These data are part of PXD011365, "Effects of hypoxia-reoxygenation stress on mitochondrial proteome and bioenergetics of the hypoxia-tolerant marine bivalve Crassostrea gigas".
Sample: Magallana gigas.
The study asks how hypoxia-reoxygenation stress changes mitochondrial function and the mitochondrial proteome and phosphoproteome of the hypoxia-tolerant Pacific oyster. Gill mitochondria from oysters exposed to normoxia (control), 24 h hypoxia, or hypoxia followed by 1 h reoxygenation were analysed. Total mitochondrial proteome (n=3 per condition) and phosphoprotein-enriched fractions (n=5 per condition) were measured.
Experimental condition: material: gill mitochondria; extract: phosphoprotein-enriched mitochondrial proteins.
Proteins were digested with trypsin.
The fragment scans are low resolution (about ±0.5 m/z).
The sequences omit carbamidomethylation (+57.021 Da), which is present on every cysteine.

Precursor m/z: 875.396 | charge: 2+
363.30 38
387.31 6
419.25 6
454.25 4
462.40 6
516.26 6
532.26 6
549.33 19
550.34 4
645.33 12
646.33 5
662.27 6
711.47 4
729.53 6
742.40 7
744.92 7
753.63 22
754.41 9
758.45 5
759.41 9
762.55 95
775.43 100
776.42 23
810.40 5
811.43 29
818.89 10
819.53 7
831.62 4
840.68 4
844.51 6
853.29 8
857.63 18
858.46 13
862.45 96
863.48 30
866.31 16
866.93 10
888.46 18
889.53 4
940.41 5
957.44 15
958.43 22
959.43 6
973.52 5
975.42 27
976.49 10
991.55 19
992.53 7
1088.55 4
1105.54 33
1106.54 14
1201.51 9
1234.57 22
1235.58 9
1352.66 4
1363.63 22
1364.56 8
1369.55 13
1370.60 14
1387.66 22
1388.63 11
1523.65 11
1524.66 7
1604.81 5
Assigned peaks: 363.30 is y3 +SEK, 462.40 is y4 +V, 549.33 is y5 +S, 775.43 is y7 +PE, 862.45 is y8 +S, 991.55 is y9 +E, 1105.54 is y10 +N, 1234.57 is y11 +E, 1363.63 is y12 +E, 1523.65 is y13 +C, 762.55 is y13++, 818.89 is y14++ +L, 387.31 is b3 +ILC, 516.26 is b4 +E, 645.33 is b5 +E, 759.41 is b6 +N, 888.46 is b7 +E, 975.42 is b8 +S, 1201.51 is b10 +PE, 1387.66 is b12 +SV, 532.26 is y5-NH3, 758.45 is y7-NH3, 844.51 is y8-H2O, 973.52 is y9-H2O, 1088.55 is y10-NH3, 742.40 is b6-NH3, 957.44 is b8-H2O, 958.43 is b8-NH3, 1369.55 is b12-H2O, 1370.60 is b12-NH3, 866.31 is p-H2O++, 550.34 is y5 isotope, 646.33 is b5 isotope, 776.42 is y7 isotope, 863.48 is y8 isotope, 889.53 is b7 isotope, 959.43 is b8-NH3 isotope, 976.49 is b8 isotope, 992.53 is y9 isotope, 1106.54 is y10 isotope, 1235.58 is y11 isotope, 1364.56 is y12 isotope, 1388.63 is b12 isotope, 1524.66 is y13 isotope
Peptide call: ILCEENESPESVSEK (99%)
Calculated mass: 1748.7775 Da
Matched intensity: 82%